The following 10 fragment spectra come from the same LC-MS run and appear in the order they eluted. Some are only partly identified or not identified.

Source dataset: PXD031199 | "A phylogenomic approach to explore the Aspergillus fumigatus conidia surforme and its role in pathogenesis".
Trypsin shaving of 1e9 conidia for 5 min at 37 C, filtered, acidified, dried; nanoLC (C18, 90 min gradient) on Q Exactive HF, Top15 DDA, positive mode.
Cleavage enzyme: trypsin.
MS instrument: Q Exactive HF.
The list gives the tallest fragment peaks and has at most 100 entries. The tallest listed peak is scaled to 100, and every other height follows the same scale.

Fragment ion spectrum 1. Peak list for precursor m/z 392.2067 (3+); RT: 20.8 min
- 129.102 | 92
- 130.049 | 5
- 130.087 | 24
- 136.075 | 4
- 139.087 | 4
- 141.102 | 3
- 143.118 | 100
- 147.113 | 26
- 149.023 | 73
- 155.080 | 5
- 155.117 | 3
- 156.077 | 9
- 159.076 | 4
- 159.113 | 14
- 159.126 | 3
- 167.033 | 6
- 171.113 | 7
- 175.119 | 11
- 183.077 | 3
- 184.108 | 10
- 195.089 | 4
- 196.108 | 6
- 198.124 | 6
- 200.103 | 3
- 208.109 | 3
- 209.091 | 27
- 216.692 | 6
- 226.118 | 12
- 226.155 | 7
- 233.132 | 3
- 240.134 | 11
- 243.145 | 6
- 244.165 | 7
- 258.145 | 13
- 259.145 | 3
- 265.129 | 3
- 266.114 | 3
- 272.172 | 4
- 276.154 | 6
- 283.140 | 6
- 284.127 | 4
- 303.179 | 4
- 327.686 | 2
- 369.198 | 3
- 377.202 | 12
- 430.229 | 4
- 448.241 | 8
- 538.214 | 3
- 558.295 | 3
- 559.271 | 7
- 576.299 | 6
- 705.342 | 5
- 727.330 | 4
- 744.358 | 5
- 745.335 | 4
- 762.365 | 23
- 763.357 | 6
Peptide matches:
#1 GINKGEQATEK (confidence 99%)
Peak identities: 129.10 (y1-H2O), 130.09 (y1-NH3), 143.12 (a2), 147.11 (y1), 171.11 (b2), 198.12 (b4-H2O++), 258.15 (y2-H2O), 276.15 (y2), 377.20 (y3), 430.23 (y4-H2O), 448.24 (y4), 559.27 (y5-NH3), 576.30 (y5), 705.34 (y6), 744.36 (y7-H2O), 745.34 (y7-NH3), 762.37 (y7)

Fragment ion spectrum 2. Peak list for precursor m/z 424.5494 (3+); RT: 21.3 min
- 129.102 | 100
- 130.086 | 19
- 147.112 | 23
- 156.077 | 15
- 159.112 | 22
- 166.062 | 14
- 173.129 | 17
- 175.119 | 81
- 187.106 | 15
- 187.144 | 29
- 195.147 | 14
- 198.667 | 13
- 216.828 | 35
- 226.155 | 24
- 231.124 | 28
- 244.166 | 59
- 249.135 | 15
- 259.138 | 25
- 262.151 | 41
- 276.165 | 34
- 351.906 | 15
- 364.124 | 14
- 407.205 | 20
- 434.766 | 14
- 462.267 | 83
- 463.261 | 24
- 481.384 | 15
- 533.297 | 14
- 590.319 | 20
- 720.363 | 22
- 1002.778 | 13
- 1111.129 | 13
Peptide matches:
#1 KHAEESGASVTR (confidence 90%)
Peak identities: 175.12 (y1), 249.14 (b2-NH3), 259.14 (y2-NH3), 276.17 (y2), 462.27 (y4), 533.30 (y5), 590.32 (y6)

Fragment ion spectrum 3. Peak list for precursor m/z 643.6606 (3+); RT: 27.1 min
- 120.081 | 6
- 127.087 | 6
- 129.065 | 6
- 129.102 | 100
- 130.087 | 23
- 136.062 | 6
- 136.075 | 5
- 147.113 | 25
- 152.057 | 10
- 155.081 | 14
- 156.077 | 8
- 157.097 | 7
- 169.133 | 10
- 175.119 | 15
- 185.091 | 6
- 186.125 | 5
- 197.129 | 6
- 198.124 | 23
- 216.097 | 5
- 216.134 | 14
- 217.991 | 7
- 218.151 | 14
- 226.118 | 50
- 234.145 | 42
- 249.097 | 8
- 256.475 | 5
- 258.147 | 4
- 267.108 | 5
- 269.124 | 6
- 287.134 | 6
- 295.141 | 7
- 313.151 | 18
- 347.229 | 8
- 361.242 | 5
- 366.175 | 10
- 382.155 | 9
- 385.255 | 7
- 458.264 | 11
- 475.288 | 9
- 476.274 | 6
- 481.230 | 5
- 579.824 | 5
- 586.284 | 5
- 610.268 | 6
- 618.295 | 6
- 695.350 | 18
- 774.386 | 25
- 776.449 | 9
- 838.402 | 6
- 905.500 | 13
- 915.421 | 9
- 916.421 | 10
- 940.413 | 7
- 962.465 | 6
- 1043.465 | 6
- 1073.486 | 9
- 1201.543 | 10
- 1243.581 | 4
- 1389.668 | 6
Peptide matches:
#1 GVPQSAPSSRPSSTDQLSK (confidence 99%)
Peak identities: 129.10 (a2), 130.09 (y1-NH3), 147.11 (y1), 157.10 (b2), 169.13 (internal-VP-CO), 185.09 (internal-PS), 197.13 (internal-VP), 198.12 (internal-PQ-CO), 216.10 (internal-QS), 216.13 (y2-H2O), 226.12 (internal-PQ), 234.15 (y2), 269.12 (internal-QSA-H2O), 287.13 (internal-QSA), 295.14 (internal-PQS-H2O), 313.15 (internal-PQS), 347.23 (y3), 458.26 (y4-NH3), 475.29 (y4), 695.35 (y13++), 774.39 (y15++), 838.40 (y16++), 962.47 (y9)

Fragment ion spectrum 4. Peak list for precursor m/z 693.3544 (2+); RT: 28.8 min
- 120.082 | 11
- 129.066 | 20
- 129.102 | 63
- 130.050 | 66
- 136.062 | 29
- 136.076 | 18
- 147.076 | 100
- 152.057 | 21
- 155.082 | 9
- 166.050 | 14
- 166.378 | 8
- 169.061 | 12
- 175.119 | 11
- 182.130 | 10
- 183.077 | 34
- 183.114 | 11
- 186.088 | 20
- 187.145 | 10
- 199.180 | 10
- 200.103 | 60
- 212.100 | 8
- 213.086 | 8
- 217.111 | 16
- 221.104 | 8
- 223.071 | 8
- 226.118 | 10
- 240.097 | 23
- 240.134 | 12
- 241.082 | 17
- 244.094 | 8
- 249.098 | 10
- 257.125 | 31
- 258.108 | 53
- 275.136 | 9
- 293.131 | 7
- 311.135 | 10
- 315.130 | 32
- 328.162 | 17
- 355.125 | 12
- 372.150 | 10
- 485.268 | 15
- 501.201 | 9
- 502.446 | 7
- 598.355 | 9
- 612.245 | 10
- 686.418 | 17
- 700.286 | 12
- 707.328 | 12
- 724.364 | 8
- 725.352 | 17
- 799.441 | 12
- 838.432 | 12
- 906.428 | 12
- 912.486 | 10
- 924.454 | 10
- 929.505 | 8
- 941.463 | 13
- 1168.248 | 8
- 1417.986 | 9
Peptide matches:
#1 AQQENEKLIGQQ (confidence 99%)
Peak identities: 129.07 (y1-H2O), 130.05 (y1-NH3), 147.08 (y1), 183.08 (b2-NH3), 186.09 (internal-GQ), 200.10 (b2), 244.09 (internal-EN), 257.13 (y2-H2O), 258.11 (y2-NH3), 275.14 (y2), 311.14 (b3-NH3), 315.13 (y3-NH3), 328.16 (b3), 372.15 (internal-QEN), 686.42 (y6), 700.29 (b6), 912.49 (y8-NH3), 929.51 (y8), 941.46 (b8)

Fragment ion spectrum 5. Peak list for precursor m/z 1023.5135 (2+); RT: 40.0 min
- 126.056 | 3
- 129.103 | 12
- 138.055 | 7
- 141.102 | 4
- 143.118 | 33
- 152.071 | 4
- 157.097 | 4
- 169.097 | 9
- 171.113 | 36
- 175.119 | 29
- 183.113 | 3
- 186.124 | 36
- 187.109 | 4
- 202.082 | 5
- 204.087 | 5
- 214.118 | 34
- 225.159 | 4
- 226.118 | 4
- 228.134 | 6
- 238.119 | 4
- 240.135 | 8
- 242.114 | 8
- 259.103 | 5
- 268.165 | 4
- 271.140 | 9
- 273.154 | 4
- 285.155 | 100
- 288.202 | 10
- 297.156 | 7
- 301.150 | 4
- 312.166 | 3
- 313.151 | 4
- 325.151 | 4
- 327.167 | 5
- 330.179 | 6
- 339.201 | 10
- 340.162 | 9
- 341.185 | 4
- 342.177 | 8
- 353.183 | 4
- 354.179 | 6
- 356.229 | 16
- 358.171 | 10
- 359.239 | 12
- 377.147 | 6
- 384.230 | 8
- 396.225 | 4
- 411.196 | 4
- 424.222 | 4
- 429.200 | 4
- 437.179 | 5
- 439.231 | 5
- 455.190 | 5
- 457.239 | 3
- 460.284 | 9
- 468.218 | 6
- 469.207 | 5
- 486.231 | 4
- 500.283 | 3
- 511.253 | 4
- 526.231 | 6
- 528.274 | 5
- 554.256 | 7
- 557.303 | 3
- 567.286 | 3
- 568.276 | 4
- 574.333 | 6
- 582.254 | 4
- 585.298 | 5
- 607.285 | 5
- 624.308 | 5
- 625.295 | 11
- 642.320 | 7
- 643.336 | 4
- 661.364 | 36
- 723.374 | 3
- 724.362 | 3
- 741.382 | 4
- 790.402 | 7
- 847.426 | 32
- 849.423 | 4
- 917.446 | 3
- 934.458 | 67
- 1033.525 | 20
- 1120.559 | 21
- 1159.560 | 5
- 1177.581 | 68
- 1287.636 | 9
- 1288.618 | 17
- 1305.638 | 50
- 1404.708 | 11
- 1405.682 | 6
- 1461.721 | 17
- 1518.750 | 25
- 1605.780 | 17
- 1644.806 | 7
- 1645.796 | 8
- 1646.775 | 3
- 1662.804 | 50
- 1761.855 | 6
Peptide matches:
#1 AVNVGSGGVQGSVSGESNTALR (confidence 99%)
Peak identities: 129.10 (internal-VG-CO), 143.12 (a2), 157.10 (internal-VG), 169.10 (internal-SV-H2O), 171.11 (b2), 175.12 (y1), 186.12 (internal-VN-CO), 187.11 (internal-SV), 202.08 (internal-SN), 214.12 (internal-VN), 228.13 (internal-VQ), 259.10 (internal-GSGG), 271.14 (internal-NVG), 285.16 (b3), 288.20 (y2), 301.15 (internal-VGSG), 342.18 (internal-GGVQ), 358.17 (internal-NVGS), 359.24 (y3), 424.22 (b5-NH3), 460.28 (y4), 500.28 (a6), 511.25 (b6-NH3), 528.27 (b6), 557.30 (y5-NH3), 567.29 (b7-H2O), 568.28 (b7-NH3), 574.33 (y5), 585.30 (b7), 624.31 (b8-H2O), 625.30 (b8-NH3), 642.32 (b8), 661.36 (y6), 723.37 (b9-H2O), 724.36 (b9-NH3), 741.38 (b9), 790.40 (y7), 847.43 (y8), 934.46 (y9), 1033.53 (y10), 1120.56 (y11), 1159.56 (y12-H2O), 1177.58 (y12), 1287.64 (y13-H2O), 1288.62 (y13-NH3), 1305.64 (y13), 1404.71 (y14), 1461.72 (y15), 1518.75 (y16), 1605.78 (y17), 1644.81 (y18-H2O), 1645.80 (y18-H2O 13C), 1662.80 (y18), 1761.86 (y19)

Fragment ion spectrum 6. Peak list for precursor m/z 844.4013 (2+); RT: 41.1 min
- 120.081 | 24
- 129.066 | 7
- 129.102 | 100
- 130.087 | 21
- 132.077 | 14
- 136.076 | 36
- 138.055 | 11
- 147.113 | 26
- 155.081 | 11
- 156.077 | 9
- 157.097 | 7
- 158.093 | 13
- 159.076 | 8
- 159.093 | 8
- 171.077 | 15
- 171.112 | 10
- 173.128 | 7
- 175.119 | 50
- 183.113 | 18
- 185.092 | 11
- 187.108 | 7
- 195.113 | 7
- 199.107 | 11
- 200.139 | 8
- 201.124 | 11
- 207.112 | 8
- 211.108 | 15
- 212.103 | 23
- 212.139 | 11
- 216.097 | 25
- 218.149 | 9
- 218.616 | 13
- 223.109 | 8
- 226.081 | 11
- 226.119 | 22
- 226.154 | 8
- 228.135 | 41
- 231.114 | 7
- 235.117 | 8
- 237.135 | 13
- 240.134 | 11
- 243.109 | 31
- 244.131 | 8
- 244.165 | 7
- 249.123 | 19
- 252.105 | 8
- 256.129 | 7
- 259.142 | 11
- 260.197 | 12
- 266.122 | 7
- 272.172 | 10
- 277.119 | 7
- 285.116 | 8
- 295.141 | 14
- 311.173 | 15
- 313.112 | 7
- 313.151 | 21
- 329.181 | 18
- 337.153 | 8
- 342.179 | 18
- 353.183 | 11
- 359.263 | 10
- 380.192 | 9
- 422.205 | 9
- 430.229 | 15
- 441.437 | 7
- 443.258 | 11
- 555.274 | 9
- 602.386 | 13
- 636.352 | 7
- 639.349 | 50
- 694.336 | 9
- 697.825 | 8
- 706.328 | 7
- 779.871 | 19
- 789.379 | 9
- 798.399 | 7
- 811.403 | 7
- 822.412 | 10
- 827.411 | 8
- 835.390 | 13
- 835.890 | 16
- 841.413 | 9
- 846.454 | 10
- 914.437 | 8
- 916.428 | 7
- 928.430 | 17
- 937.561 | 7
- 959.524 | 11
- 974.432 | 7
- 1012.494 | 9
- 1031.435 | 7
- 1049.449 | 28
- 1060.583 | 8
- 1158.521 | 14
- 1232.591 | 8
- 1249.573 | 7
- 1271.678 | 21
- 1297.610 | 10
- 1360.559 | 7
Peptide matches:
#1 EFPRTESSDSLYTR (confidence 99%)
Peak identities: 120.08 (imm(F)), 136.08 (imm(Y)), 158.09 (y1-NH3), 175.12 (y1), 249.12 (a2), 259.14 (y2-NH3), 277.12 (b2), 422.21 (y3-NH3), 639.35 (y5), 697.83 (b12-H2O++), 779.87 (y13++), 835.39 (parent-H2O++), 835.89 (parent-NH3++), 841.41 (y7), 916.43 (b8-H2O), 928.43 (y8), 1031.44 (b9-H2O), 1049.45 (b9), 1158.52 (y10), 1249.57 (b11), 1297.61 (y11-NH3)

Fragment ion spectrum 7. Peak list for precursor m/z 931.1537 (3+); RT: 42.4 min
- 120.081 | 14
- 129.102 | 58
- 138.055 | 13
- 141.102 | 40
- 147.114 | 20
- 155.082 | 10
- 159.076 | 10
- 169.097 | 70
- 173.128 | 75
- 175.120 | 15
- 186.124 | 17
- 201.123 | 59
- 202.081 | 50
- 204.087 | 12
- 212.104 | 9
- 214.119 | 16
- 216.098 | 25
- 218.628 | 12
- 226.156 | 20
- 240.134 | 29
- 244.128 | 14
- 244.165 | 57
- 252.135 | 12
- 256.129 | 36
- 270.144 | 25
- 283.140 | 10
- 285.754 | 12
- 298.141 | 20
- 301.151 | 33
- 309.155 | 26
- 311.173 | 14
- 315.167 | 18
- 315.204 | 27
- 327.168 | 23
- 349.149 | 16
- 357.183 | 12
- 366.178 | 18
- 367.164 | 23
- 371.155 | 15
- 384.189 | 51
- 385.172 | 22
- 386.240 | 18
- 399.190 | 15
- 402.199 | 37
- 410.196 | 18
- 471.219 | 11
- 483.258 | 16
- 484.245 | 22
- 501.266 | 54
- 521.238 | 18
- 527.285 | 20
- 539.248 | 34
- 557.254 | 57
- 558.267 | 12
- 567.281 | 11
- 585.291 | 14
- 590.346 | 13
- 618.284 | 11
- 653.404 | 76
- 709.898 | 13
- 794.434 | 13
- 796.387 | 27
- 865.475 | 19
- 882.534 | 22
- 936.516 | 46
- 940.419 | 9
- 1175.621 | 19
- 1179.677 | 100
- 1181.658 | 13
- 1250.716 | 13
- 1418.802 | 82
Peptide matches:
#1 SLSNVTSQPASATEPAAPAETKPAVAAPK (confidence 90%)
Peak identities: 129.10 (y1-H2O), 141.10 (internal-PA-CO), 147.11 (y1), 159.08 (internal-AS), 169.10 (internal-PA), 173.13 (a2), 186.12 (internal-NV-CO), 201.12 (b2), 202.08 (internal-SN), 214.12 (internal-NV), 216.10 (internal-SQ), 226.16 (y2-H2O), 240.13 (internal-PAA), 244.17 (y2), 256.13 (internal-PAS), 270.14 (b3-H2O), 283.14 (internal-SNV-H2O), 298.14 (internal-EPA), 301.15 (internal-SNV), 311.17 (internal-AAPA), 315.17 (internal-LSN), 315.20 (y3), 327.17 (internal-PASA), 384.19 (b4-H2O), 385.17 (b4-NH3), 386.24 (y4), 399.19 (internal-ATEP), 402.20 (b4), 483.26 (b5-H2O), 484.25 (b5-NH3), 501.27 (b5), 527.29 (internal-PAETK), 557.25 (internal-PASATE), 585.29 (b6-NH3), 590.35 (y12++), 653.40 (y7), 709.90 (y15++), 882.53 (y9), 1179.68 (y12), 1250.72 (y13), 1418.80 (y15)

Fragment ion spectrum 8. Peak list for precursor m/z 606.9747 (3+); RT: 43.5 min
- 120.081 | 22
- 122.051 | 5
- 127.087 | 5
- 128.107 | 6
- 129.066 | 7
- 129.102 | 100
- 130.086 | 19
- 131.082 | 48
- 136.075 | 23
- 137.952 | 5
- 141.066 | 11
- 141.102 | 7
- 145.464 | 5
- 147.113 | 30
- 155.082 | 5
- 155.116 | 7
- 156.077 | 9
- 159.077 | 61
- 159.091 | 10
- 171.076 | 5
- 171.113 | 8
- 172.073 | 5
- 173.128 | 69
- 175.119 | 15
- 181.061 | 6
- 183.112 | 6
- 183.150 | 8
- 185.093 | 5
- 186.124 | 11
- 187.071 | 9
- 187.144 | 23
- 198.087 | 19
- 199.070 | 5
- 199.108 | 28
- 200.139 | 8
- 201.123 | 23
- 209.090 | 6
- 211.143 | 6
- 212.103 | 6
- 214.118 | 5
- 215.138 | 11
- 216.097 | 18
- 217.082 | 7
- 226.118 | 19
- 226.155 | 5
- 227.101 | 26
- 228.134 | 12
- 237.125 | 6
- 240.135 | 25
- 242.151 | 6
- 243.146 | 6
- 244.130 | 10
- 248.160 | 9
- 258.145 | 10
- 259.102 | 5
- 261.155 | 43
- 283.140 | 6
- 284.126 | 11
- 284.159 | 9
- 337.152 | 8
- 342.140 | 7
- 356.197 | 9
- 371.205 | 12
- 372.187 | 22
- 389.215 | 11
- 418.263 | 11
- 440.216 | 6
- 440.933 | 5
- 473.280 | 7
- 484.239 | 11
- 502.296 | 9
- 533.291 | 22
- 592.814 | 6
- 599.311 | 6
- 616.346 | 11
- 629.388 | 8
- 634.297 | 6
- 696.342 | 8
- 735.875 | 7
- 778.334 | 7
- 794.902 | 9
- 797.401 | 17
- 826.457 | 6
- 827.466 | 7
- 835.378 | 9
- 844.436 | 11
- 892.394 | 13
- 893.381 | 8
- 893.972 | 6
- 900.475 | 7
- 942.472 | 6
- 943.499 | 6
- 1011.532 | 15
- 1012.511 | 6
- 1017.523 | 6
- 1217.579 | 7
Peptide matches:
#1 TGGGSQFSRDPLNLQNK (confidence 99%)
Peak identities: 120.08 (imm(F)), 129.10 (y1-H2O), 130.09 (y1-NH3), 131.08 (y2++), 141.07 (b2-H2O), 147.11 (y1), 159.08 (b2), 172.07 (internal-GGG), 198.09 (b3-H2O), 216.10 (b3), 243.15 (y2-H2O), 244.13 (y2-NH3), 259.10 (internal-GGGS), 261.16 (y2), 342.14 (b5-H2O), 371.21 (y3-H2O), 372.19 (y3-NH3), 389.22 (y3), 440.22 (internal-DPLN), 502.30 (y4), 592.81 (y10++), 599.31 (y5-NH3), 616.35 (y5)

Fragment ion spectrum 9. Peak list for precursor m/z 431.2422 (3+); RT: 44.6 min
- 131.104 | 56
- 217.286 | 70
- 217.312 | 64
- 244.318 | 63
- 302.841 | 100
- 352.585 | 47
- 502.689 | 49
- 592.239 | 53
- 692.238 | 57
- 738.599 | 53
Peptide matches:
#1 [Gln->pyro-Glu]-QSQHQVIVLTR (confidence 60%)
Peak identities: 592.24 (b5)

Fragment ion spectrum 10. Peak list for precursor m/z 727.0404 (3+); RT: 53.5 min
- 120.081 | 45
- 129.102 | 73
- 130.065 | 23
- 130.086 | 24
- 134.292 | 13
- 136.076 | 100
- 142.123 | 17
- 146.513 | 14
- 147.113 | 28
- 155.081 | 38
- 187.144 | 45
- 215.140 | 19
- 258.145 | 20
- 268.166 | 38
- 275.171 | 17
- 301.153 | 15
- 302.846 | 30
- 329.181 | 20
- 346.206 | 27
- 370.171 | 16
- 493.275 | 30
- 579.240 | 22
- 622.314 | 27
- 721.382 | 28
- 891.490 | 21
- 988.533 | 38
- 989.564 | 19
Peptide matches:
#1 ITNANVKGDDYPGLVEFAQK (confidence 99%)
Peak identities: 120.08 (imm(F)), 129.10 (y1-H2O), 130.09 (y1-NH3), 136.08 (imm(Y)), 147.11 (y1), 155.08 (internal-PG), 187.14 (a2), 215.14 (b2), 258.15 (y2-NH3), 268.17 (internal-PGL), 275.17 (y2), 329.18 (b3), 346.21 (y3), 493.28 (y4), 622.31 (y5), 721.38 (y6), 891.49 (y8), 988.53 (y9)